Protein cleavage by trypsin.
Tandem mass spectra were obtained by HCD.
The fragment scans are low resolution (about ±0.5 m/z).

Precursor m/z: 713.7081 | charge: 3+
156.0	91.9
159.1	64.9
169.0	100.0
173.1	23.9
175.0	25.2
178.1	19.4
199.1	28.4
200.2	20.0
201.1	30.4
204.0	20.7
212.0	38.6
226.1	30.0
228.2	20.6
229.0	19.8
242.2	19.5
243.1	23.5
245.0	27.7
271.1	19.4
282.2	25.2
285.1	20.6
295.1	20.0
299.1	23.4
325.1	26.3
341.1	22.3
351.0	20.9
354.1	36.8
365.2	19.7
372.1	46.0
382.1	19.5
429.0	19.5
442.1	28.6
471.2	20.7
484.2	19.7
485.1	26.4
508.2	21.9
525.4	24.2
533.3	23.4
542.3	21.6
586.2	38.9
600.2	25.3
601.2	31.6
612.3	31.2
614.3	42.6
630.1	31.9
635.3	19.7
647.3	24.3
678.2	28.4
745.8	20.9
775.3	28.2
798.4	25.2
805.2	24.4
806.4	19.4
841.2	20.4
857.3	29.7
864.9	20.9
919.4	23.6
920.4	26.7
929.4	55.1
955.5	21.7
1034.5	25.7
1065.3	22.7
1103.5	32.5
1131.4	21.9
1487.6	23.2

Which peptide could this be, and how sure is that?
APLPNLEALHQVEIELSEH (prob. 0.99)

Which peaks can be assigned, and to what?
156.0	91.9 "y1"
159.1	64.9 "?"
169.0	100.0 "b2"
173.1	23.9 "?"
175.0	25.2 "?"
178.1	19.4 "?"
199.1	28.4 "?"
200.2	20.0 "?"
201.1	30.4 "?"
204.0	20.7 "?"
212.0	38.6 "?"
226.1	30.0 "?"
228.2	20.6 "?"
229.0	19.8 "?"
242.2	19.5 "?"
243.1	23.5 "y4^2"
245.0	27.7 "?"
271.1	19.4 "?"
282.2	25.2 "b3"
285.1	20.6 "y2"
295.1	20.0 "?"
299.1	23.4 "?"
325.1	26.3 "?"
341.1	22.3 "?"
351.0	20.9 "?"
354.1	36.8 "y3-H2O"
365.2	19.7 "?"
372.1	46.0 "y3"
382.1	19.5 "?"
429.0	19.5 "?"
442.1	28.6 "?"
471.2	20.7 "?"
484.2	19.7 "?"
485.1	26.4 "y4"
508.2	21.9 "?"
525.4	24.2 "?"
533.3	23.4 "y9-H2O^2"
542.3	21.6 "y9^2"
586.2	38.9 "?"
600.2	25.3 "?"
601.2	31.6 "?"
612.3	31.2 "?"
614.3	42.6 "y5"
630.1	31.9 "?"
635.3	19.7 "?"
647.3	24.3 "?"
678.2	28.4 "?"
745.8	20.9 "?"
775.3	28.2 "?"
798.4	25.2 "?"
805.2	24.4 "?"
806.4	19.4 "?"
841.2	20.4 "?"
857.3	29.7 "?"
864.9	20.9 "?"
919.4	23.6 "b9"
920.4	26.7 "y16-H2O^2"
929.4	55.1 "y16^2"
955.5	21.7 "y8"
1034.5	25.7 "y18^2"
1065.3	22.7 "?"
1103.5	32.5 "?"
1131.4	21.9 "?"
1487.6	23.2 "?"